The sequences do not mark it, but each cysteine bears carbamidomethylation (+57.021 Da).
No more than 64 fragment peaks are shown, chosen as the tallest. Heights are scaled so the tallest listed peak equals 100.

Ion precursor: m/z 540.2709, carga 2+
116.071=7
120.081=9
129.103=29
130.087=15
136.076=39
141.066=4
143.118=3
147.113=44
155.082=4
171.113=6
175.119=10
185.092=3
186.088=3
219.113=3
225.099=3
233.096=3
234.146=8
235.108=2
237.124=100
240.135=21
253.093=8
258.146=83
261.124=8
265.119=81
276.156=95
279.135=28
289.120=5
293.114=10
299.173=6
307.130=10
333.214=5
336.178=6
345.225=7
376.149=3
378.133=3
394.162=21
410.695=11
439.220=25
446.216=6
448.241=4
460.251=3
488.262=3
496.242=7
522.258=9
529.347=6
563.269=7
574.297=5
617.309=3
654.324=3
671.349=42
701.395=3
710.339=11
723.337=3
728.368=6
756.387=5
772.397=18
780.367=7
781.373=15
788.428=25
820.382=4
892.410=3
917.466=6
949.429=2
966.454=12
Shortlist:
1. LGQAFDDVSK (prob. 0.99)
Modified residues: none
Elemental formula: C47H74N12O17
From protein: Chitin-binding type-2 domain-containing protein (A0A8R2ARX6)
Location: 221-230
Organism: Bombyx mori
Measured neutral mass: 1078.527 Da
Order not fixed by the main ion series: none
Marked peaks: [(120.08, "imm. F"), (129.10, "y1-18"), (130.09, "y1-17"), (143.12, "a2"), (147.11, "y1"), (171.11, "b2"), (234.15, "y2"), (299.17, "b3"), (333.21, "y3"), (446.22, "y8-18^2"), (448.24, "y4"), (563.27, "y5"), (710.34, "y6"), (781.37, "y7"), (892.41, "y8-17"), (949.43, "y9-17"), (966.45, "y9")]

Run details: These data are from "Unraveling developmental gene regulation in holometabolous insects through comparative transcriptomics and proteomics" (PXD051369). Organism of origin: Bombyx mori. Recorded for this sample: material: whole animal; time: pupa, day 3 post-pupation; stage: pupa. Digestion protease: trypsin. Recorded with HCD fragmentation (instrument: Orbitrap Exploris 480).